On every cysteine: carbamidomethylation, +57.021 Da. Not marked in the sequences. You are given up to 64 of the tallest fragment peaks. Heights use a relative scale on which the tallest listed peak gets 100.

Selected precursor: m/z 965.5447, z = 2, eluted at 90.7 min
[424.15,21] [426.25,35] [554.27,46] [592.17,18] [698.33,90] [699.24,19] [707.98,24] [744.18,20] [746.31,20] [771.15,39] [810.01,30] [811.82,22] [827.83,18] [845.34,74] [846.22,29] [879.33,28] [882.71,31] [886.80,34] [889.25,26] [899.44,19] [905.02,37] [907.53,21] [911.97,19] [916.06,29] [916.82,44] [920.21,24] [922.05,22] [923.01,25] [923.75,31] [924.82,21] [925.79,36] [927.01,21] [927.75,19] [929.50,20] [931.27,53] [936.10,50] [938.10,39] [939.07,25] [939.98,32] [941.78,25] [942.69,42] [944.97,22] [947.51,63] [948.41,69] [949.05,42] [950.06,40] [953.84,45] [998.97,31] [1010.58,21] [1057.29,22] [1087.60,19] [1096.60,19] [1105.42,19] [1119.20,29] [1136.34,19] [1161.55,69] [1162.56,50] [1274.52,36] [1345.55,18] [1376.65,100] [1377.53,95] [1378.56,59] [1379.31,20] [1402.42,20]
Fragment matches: 592.17 y5, 1376.65 y13, 426.25 b5, 554.27 b6 +Q, 746.31 b8-H2O, 1377.53 y13 isotope
Match: AGLALQPIATALFANSPFK
Conf.: 90%
Modified residues: none | Chemical formula: C91H144N22O24 | Monoisotopic mass: 1929.0724 Da | Precursor error: +1.3 ppm | Cleavages seen: 3 of 18 | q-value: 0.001 | Order taken from the database: A1-L5, P7-A14, N15-K19

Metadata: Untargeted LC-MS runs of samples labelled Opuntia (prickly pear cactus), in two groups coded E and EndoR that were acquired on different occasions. The sample was digested using trypsin. The data were collected using CID fragmentation. Fragment tolerance: 0.5 m/z.